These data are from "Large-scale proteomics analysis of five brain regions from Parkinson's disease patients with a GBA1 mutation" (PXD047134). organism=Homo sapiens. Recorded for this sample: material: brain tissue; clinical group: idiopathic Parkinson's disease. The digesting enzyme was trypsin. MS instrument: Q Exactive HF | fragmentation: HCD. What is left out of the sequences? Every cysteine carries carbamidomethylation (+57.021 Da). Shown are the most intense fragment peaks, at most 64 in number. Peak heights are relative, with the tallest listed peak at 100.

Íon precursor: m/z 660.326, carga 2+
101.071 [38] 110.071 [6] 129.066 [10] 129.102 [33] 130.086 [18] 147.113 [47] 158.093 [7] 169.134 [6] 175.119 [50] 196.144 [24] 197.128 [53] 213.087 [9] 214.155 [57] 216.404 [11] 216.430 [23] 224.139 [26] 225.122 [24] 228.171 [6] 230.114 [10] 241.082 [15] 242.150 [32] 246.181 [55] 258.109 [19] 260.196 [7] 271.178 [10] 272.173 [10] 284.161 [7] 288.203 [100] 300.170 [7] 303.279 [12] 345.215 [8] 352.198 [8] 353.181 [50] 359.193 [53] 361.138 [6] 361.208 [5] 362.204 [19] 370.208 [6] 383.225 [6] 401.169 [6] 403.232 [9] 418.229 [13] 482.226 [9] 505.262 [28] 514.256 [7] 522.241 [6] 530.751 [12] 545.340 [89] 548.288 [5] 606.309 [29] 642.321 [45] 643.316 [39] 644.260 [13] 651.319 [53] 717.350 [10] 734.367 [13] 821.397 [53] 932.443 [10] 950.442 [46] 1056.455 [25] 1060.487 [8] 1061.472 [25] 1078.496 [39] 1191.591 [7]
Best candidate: QLQESQTSGDVK (prob. 99%)
Modifications: none; Bond coverage: 11 of 11; Protein: Dystonin (DST, Q03001); Protein's organism: Homo sapiens
Peaks accounted for:
  101.071 a1
  129.102 y1-18
  130.086 y1-17
  147.113 y1
  214.155 a2
  224.139 b2-18
  225.122 b2-17
  228.171 y2-18
  230.114 internal QT
  242.150 b2
  246.181 y2
  258.109 internal QE
  352.198 b3-18
  353.181 b3-17
  361.138 internal TSGD
  361.208 y3
  370.208 b3
  418.229 y4
  482.226 b4-17
  505.262 y5
  530.751 y10-18^2
  606.309 y6
  651.319 precursor-18^2
  734.367 y7
  821.397 y8
  950.442 y9
  1056.455 b10-18
  1060.487 y10-18
  1061.472 y10-17
  1078.496 y10
  1191.591 y11